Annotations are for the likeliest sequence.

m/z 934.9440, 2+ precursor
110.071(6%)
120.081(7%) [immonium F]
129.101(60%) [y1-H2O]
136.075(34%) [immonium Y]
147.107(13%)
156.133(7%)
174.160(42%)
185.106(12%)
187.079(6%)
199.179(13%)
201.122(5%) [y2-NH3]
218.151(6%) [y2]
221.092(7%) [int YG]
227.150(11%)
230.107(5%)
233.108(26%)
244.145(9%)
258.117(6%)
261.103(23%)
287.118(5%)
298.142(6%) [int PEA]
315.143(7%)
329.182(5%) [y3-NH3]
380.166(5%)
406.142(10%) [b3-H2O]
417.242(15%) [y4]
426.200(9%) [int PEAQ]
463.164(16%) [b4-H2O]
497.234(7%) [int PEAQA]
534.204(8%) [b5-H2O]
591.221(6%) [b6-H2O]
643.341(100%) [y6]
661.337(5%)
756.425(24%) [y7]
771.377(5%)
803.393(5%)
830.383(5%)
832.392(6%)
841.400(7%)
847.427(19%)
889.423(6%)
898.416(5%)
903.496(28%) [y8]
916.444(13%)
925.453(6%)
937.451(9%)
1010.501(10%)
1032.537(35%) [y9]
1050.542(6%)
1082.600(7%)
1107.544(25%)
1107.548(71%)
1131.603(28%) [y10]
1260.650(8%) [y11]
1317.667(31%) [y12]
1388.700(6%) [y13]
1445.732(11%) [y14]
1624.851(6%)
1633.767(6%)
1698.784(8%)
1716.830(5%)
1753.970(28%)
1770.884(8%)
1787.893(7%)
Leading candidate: EMYGAGEVEFLPEAQAK (confidence 99%)
Modified residues: none
Molecular formula: C83H125N19O28S
Calculated mass: 1867.8662 Da
Matched intensity: 50%
Order not shown by the fragments: E1-Y3, P12-E13, A14-Q15, A16-K17

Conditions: The sample was digested using trypsin.